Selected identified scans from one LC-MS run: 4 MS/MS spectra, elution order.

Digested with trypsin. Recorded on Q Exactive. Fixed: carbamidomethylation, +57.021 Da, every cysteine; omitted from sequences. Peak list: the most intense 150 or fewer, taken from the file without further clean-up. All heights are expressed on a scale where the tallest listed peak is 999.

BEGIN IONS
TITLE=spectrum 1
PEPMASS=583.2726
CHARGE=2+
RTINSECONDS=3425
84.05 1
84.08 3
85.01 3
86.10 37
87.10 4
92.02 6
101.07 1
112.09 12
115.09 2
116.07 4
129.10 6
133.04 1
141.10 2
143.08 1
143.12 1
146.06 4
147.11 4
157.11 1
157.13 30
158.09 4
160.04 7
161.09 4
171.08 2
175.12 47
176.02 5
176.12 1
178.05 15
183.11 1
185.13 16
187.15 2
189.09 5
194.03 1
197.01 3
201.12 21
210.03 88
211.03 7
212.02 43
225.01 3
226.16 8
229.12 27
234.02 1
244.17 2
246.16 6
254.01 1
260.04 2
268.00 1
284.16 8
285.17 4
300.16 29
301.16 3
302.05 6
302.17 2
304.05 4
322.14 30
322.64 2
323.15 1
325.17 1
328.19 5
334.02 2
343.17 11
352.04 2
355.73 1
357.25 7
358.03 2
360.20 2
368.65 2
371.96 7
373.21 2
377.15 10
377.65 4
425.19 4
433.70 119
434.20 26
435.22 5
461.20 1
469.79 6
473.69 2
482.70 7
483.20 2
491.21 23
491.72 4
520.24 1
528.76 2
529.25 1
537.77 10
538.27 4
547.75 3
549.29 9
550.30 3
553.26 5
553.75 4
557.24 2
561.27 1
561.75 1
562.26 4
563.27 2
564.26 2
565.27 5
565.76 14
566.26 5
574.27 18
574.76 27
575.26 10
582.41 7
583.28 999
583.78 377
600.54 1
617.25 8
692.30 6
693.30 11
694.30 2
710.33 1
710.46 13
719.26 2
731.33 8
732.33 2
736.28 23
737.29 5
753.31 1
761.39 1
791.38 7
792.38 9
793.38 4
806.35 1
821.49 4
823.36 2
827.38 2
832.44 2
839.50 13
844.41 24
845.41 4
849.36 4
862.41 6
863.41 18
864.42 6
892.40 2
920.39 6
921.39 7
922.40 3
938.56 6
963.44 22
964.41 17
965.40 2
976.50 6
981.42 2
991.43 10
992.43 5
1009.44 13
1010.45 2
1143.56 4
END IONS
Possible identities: {"ALDLPNCNAR with a sodium ion in place of a proton (+21.982 Da) (unlocalised)": 0.90}
Annotated peaks: Imm-L/I (86.10) | Imm-L/I iso1 (87.10) | Imm-R-17 (112.09) | Imm-C(cam) (133.04) | y1-18 (157.11) | a2 (157.13) | y1-17 (158.09) | y1 (175.12) | y1 iso1 (176.12) | b2 (185.13) | y2 (246.16) | b3 (322.14) | b3 iso1 (323.15) | y3-17 (343.17) | y3 (360.20) | b4 (435.22) | y8-17^2+ (482.70) | y8-17^2+ iso1 (483.20) | y8^2+ (491.21) | y8^2+ iso1 (491.72) | y9^2+ (547.75) | parent-18^2+ (574.27) | parent-17^2+ (574.76) | parent-17^2+ iso1 (575.26) | parent^2+ (583.28) | parent^2+ iso1 (583.78) | y5-17 (617.25) | y6 (731.33) | y6 iso1 (732.33) | b7 (806.35) | y7-17 (827.38) | y7 (844.41) | y7 iso1 (845.41) | a8 (892.40) | b8 (920.39) | b8 iso1 (921.39) | a9 (963.44) | y8-17 (964.41) | y8 (981.42) | b9 (991.43) | b9 iso1 (992.43)

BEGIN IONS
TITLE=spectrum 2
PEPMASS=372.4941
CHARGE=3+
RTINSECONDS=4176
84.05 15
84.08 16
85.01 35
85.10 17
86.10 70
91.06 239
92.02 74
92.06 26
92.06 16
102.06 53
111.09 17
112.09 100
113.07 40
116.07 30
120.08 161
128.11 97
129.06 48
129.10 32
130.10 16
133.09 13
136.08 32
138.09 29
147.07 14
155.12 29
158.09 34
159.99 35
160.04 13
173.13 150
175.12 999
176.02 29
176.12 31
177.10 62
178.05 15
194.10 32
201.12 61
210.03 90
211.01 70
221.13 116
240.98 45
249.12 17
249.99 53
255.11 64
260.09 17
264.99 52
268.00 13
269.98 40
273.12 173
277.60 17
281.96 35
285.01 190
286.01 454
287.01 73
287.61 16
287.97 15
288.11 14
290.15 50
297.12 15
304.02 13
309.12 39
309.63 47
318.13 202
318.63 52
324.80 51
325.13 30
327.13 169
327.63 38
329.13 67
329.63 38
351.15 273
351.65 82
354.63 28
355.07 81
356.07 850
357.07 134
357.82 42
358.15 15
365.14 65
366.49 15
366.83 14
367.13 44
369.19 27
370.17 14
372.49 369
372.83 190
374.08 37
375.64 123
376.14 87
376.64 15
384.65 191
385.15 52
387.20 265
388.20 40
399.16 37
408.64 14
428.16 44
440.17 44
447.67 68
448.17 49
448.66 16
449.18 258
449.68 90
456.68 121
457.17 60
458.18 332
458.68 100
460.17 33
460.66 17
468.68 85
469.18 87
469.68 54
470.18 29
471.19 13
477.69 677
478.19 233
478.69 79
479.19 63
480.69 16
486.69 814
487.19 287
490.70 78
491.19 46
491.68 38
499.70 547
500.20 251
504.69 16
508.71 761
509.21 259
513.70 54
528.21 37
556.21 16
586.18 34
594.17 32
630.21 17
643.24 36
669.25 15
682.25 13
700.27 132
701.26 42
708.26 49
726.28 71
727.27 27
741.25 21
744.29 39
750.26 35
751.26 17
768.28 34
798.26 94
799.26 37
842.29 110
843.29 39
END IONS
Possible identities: {"VTFDVEPDR + a calcium ion in place of two protons (+37.947 Da) (site open)": 0.90}
Annotated peaks: Imm-R-17 (112.09) | Imm-F (120.08) | y1-17 (158.09) | a2 (173.13) | y1 (175.12) | y1 iso1 (176.12) | y3^2+ (194.10) | b2 (201.12) | y2-17 (273.12) | y4^2+ (277.60) | y2 (290.15) | y5-18^2+ (318.13) | y5-18^2+ iso1 (318.63) | y5^2+ (327.13) | y5^2+ iso1 (327.63) | parent-18^3+ (366.49) | parent-18^3+ iso1 (366.83) | y3-18 (369.19) | y3-17 (370.17) | parent^3+ (372.49) | parent^3+ iso1 (372.83) | y6-18^2+ (375.64) | y6-17^2+ (376.14) | y6-17^2+ iso1 (376.64) | y6^2+ (384.65) | y6^2+ iso1 (385.15) | y3 (387.20) | y3 iso1 (388.20) | y7-18^2+ (449.18) | y7-18^2+ iso1 (449.68) | y7^2+ (458.18) | y7^2+ iso1 (458.68) | y8-18^2+ (499.70) | y8-18^2+ iso1 (500.20) | y8^2+ (508.71) | y8^2+ iso1 (509.21) | y6 (768.28)

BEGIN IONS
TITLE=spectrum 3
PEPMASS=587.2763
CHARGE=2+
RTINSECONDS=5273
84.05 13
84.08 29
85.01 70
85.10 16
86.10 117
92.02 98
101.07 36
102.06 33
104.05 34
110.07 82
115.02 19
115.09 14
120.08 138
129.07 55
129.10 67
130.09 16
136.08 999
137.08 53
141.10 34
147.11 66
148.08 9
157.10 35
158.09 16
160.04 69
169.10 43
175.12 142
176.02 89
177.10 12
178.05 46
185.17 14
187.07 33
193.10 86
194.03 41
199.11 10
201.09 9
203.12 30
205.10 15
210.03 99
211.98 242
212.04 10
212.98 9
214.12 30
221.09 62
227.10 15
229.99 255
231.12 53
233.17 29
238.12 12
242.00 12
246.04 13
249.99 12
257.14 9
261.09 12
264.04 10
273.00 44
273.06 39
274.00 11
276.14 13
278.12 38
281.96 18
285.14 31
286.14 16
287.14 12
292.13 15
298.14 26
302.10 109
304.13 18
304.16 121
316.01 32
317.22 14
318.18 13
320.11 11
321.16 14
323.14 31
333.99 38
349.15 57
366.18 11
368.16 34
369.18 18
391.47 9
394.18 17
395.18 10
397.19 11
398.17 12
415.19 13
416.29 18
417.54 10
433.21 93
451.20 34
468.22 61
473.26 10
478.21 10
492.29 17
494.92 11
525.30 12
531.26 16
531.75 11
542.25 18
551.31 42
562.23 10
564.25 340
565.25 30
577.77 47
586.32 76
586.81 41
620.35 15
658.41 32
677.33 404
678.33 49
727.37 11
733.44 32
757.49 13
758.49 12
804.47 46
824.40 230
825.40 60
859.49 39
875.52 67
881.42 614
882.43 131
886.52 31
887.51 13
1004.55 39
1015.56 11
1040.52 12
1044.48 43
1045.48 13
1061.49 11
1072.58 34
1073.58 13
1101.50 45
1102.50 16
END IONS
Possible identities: {"AGYGFLMEER with an M+1 precursor": 0.99}
Formula: C52H77N13O16S
Monoisotopic mass: 1171.5332 Da
Stretches of unproven order: A1-G2
Annotated peaks: Imm-E-18 (84.05) | Imm-L/I (86.10) | a2 (101.07) | Imm-E (102.06) | Imm-M (104.05) | Imm-F (120.08) | b2 (129.07) | Imm-Y (136.08) | Imm-Y iso1 (137.08) | y1-17 (158.09) | y1 (175.12) | internal GF-28 (177.10) | internal GY-28 (193.10) | internal GF (205.10) | internal GY (221.09) | internal ME (261.09) | internal GYG (278.12) | y2-17 (287.14) | b3 (292.13) | y2 (304.16) | internal GFL (318.18) | a4 (321.16) | b4 (349.15) | internal YGF (368.16) | y3 (433.21) | b5-18 (478.21) | y9-18^2+ (542.25) | y4 (564.25) | y4 iso1 (565.25) | parent-18^2+ (577.77) | y5 (677.33) | y5 iso1 (678.33) | y6 (824.40) | y6 iso1 (825.40) | y7 (881.42) | y7 iso1 (882.43)

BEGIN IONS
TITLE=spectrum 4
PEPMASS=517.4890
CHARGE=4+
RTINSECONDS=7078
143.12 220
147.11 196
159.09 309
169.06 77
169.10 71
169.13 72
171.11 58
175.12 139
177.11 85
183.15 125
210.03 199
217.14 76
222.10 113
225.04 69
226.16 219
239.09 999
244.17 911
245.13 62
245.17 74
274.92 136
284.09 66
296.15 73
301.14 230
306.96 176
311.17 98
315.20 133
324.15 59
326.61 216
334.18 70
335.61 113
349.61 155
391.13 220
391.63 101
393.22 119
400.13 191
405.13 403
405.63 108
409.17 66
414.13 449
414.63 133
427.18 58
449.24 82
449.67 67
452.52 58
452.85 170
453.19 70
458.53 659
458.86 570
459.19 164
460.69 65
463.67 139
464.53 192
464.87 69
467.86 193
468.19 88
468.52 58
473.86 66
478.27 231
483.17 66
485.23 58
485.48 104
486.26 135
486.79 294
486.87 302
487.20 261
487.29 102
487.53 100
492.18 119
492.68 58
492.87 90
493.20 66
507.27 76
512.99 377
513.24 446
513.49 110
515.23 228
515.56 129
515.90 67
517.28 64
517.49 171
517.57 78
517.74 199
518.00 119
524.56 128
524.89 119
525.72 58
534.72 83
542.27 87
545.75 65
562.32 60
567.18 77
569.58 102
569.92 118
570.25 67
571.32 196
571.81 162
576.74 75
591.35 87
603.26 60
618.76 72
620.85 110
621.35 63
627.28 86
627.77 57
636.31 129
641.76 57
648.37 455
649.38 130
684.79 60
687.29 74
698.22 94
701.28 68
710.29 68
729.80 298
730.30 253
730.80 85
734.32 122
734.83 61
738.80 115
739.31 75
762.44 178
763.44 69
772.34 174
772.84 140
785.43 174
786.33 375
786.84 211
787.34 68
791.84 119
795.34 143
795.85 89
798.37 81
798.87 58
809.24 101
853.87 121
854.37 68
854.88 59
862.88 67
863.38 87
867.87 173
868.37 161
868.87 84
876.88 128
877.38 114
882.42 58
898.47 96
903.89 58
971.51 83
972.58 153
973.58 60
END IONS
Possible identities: {"EGGLDGMEVGIWHGLYAPK with a calcium ion in place of two protons (+37.947 Da); the site is not settled": 0.90}
Annotated peaks: y1 (147.11) | Imm-W (159.09) | b2-18 (169.06) | y2-18 (226.16) | y2 (244.17) | y2 iso1 (245.17) | y3 (315.20) | internal GLY (334.18) | y7^2+ (393.22) | y4 (478.27) | y18^4+ (485.23) | y18^4+ iso1 (485.48) | y8^2+ (486.26) | parent-18^4+ (512.99) | parent-17^4+ (513.24) | parent-17^4+ iso1 (513.49) | parent^4+ (517.49) | parent^4+ iso1 (517.74) | parent^4+ iso2 (518.00) | b6 (567.18) | y10^2+ (571.32) | y10^2+ iso1 (571.81) | y5 (591.35) | y11^2+ (620.85) | y11^2+ iso1 (621.35) | y6 (648.37) | y6 iso1 (649.38) | b7 (698.22) | b13-18^2+ (701.28) | b13^2+ (710.29) | b14-18^2+ (729.80) | b14-18^2+ iso1 (730.30) | b14-18^2+ iso2 (730.80) | b14^2+ (738.80) | b14^2+ iso1 (739.31) | y7 (785.43) | b15-18^2+ (786.33) | b15-18^2+ iso1 (786.84) | b15-18^2+ iso2 (787.34) | b15^2+ (795.34) | b15^2+ iso1 (795.85) | b8-18 (809.24) | b16-18^2+ (867.87) | b16-18^2+ iso1 (868.37) | b16-18^2+ iso2 (868.87) | b16^2+ (876.88) | b16^2+ iso1 (877.38) | y8 (971.51)